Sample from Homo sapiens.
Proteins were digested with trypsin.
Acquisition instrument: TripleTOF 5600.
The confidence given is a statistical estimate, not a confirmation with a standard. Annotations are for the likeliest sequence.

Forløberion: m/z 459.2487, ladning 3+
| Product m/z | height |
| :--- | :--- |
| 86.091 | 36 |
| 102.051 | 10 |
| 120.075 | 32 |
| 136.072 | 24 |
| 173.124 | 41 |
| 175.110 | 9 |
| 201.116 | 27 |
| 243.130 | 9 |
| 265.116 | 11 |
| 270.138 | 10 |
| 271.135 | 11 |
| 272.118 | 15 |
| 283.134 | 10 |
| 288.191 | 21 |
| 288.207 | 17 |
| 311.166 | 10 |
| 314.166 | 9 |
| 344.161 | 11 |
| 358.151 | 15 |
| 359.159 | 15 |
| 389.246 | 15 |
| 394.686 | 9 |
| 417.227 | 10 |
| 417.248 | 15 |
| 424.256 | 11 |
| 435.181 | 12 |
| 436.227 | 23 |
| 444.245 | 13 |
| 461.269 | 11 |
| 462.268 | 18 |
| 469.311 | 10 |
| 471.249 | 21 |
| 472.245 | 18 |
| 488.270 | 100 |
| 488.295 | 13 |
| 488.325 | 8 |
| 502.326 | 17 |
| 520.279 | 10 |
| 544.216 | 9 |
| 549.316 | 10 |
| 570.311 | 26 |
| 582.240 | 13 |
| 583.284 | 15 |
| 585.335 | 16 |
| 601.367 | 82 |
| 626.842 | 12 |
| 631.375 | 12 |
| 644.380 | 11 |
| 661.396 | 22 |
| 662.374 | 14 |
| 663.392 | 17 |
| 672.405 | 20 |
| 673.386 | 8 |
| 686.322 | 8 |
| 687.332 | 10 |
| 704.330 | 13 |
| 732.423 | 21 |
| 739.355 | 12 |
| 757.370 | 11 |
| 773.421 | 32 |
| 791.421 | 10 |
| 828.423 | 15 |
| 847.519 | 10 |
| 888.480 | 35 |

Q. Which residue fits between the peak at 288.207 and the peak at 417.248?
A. gap=129.041; residue=glutamate (E); residue mass=129.043

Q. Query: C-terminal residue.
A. That is arginine (R).

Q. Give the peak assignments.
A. 288.207 y2; 417.248 y3; 601.367 y5; 672.405 y6; 488.270 b5; 888.480 b9; 471.249 y4-NH3; 436.227 y8-NH3²⁺; 757.370 b8-H2O

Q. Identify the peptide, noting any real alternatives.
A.
  SLSSLDTALAELR (99%)

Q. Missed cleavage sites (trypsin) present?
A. Missed cleavages: none.